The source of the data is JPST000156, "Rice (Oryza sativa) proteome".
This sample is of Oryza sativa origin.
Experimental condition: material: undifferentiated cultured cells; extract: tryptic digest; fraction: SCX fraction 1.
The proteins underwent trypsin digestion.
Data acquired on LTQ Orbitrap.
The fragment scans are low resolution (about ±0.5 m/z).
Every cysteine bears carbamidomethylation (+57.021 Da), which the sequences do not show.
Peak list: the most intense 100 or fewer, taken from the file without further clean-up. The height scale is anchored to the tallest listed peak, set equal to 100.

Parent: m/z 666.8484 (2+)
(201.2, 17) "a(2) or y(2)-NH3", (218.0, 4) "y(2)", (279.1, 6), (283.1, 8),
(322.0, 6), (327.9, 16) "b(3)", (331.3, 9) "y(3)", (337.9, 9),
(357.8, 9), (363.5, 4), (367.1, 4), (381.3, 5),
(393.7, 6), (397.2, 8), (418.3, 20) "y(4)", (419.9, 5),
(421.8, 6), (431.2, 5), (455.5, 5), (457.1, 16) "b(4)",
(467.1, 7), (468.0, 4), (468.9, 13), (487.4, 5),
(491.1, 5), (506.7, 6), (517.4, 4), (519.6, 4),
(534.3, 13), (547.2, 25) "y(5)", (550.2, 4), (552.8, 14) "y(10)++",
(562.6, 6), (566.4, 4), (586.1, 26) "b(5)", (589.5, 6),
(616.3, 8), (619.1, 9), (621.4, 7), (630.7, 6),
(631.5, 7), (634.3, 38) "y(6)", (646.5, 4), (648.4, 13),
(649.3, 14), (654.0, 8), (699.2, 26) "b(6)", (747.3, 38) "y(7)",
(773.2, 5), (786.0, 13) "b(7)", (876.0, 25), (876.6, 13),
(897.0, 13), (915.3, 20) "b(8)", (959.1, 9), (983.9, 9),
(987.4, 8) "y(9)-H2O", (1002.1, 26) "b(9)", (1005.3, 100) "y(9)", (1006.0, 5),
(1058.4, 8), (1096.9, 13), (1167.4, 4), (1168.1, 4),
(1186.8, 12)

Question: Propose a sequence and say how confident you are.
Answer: DLVEEISESLAK (very strong, 99%)

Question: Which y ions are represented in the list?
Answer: y2, y3, y4, y5, y6, y7, y9 and y10.

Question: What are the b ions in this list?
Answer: b3, b4, b5, b6, b7, b8 and b9.

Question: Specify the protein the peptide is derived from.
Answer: Os05g0350600 protein (Os05g0350600, Q0DIY4), residues 158 to 169 (shared; other genes: 2).